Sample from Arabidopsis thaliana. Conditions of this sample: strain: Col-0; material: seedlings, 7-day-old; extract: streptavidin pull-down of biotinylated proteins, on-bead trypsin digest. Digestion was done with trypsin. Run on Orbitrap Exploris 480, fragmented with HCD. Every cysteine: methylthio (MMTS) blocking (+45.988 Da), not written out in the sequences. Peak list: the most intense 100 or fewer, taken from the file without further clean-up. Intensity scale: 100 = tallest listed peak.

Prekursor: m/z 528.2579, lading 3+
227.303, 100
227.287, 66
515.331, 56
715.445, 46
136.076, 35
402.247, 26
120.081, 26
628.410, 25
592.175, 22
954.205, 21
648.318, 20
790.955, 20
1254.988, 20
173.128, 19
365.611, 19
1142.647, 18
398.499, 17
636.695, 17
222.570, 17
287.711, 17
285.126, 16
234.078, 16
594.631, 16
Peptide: PCTEDYLSLILNR (good, 90%)
Mods: only the fixed ones | Molecular formula: C68H111N17O22S2 | Error: -0.8 ppm | Share of listed intensity explained: 32% | Bond coverage: 5 of 12 | Protein: Albumin (ALB, P02769) | Residues: 470-482 | Species: Bos taurus | Specificity: one end was not made by the enzyme | Order not shown by the fragments: P1-D5, Y6-L7, L11-R13
Peak labels: Imm-Y at 136.076 | y3 at 402.247 | y4 at 515.331 | b5 at 592.175 | y5 at 628.410 | y6 at 715.445